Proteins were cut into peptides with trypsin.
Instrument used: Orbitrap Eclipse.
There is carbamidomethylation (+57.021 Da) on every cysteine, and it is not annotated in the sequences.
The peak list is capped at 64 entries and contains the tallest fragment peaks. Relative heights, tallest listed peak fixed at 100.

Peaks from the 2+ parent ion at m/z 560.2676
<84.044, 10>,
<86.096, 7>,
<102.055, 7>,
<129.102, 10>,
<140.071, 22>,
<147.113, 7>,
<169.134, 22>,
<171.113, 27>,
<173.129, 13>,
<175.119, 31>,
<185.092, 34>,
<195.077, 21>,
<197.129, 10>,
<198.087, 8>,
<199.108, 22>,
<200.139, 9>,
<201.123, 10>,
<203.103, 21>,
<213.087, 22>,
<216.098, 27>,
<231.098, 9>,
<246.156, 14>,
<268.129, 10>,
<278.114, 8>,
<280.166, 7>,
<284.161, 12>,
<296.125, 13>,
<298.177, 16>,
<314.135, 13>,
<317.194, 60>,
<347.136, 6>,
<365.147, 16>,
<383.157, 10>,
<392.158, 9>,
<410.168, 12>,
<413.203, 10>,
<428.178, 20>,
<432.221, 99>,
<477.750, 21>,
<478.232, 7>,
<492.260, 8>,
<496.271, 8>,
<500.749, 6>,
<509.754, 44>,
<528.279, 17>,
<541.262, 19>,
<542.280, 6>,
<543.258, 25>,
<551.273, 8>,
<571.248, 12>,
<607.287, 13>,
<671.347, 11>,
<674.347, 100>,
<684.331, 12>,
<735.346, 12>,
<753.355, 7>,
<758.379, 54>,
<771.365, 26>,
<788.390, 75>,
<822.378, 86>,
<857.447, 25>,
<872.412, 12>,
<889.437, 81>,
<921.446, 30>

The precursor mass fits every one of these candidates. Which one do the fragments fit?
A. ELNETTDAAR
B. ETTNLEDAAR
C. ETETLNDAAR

B - ETTNLEDAAR. b and y ions matched: 4 for A, 8 for B and 6 for C.

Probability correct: 99%
Peak identities: 175.12 -> y1 | 246.16 -> y2 | 317.19 -> y3 | 432.22 -> y4 | 674.35 -> y6 | 788.39 -> y7 | 889.44 -> y8 | 231.10 -> b2 | 543.26 -> y5-H2O | 771.37 -> y7-NH3 | 872.41 -> y8-NH3 | 213.09 -> b2-H2O | 314.14 -> b3-H2O | 428.18 -> b4-H2O | 541.26 -> b5-H2O | 102.06 -> a1 | 203.10 -> a2 | 198.09 -> int(TN-H2O) | 216.10 -> int(TN) | 84.04 -> Imm-E-H2O | 86.10 -> Imm-L/I